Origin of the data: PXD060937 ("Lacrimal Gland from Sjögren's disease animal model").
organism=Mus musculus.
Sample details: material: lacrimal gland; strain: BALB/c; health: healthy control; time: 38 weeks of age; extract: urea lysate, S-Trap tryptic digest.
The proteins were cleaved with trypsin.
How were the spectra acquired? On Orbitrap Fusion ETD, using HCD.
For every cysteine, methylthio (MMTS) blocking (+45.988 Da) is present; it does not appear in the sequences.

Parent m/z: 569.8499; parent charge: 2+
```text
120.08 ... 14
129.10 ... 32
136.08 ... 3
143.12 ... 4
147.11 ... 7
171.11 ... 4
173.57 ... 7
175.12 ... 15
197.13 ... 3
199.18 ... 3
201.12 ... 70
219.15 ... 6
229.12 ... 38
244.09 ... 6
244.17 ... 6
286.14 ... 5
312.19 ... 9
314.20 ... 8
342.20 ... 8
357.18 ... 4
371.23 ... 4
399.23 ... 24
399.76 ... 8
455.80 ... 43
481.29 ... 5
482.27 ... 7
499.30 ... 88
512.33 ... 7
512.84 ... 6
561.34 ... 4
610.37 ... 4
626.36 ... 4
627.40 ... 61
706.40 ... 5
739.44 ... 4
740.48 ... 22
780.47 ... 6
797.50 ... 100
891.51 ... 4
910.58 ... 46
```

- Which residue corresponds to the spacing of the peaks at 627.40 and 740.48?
  The two peaks differ by 113.08; this matches leucine or isoleucine (L/I), residue mass 113.08.

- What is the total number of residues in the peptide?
  10 residues in total.

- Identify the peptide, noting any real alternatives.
  DILGIKPVQR
Confidence: 0.99

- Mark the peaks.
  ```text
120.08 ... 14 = n/a
129.10 ... 32 = n/a
136.08 ... 3 = n/a
143.12 ... 4 = internal-LG-CO
147.11 ... 7 = n/a
171.11 ... 4 = internal-LG
173.57 ... 7 = n/a
175.12 ... 15 = y1
197.13 ... 3 = internal-PV
199.18 ... 3 = n/a
201.12 ... 70 = a2
219.15 ... 6 = n/a
229.12 ... 38 = b2
244.09 ... 6 = n/a
244.17 ... 6 = n/a
286.14 ... 5 = n/a
312.19 ... 9 = b6-NH3(2+)
314.20 ... 8 = y5(2+)
342.20 ... 8 = b3
357.18 ... 4 = n/a
371.23 ... 4 = n/a
399.23 ... 24 = b4
399.76 ... 8 = n/a
455.80 ... 43 = y8(2+)
481.29 ... 5 = y4-H2O
482.27 ... 7 = y4-NH3
499.30 ... 88 = y4
512.33 ... 7 = y9(2+)
512.84 ... 6 = n/a
561.34 ... 4 = p-NH3(2+)
610.37 ... 4 = y5-NH3
626.36 ... 4 = n/a
627.40 ... 61 = y5
706.40 ... 5 = n/a
739.44 ... 4 = n/a
740.48 ... 22 = y6
780.47 ... 6 = y7-NH3
797.50 ... 100 = y7
891.51 ... 4 = n/a
910.58 ... 46 = y8
```

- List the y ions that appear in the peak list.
  y1, y4, y5, y6, y7, y8 and y9.

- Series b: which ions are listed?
  b2, b3 and b4.

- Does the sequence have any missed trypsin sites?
  None.

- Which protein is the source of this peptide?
  Arginine--tRNA ligase, cytoplasmic (Rars1, Q9D0I9), residues 650 to 659.